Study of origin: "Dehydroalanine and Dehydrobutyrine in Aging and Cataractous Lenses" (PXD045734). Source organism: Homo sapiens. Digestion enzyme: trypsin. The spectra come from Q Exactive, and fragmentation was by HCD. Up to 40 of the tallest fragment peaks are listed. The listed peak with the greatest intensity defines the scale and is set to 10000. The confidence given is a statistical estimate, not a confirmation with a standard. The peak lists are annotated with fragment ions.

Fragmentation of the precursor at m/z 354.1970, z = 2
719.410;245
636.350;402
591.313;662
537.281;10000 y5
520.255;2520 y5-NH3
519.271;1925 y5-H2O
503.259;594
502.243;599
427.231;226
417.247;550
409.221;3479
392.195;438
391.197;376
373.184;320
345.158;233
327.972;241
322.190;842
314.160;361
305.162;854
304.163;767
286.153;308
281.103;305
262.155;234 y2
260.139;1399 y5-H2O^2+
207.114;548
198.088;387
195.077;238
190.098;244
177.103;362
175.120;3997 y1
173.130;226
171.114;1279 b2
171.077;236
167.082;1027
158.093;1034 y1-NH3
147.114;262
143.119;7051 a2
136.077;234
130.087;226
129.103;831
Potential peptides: {"GLGFASR": "outside chance", "AVGFASR": "outside chance", "AVGAFSR": "outside chance"}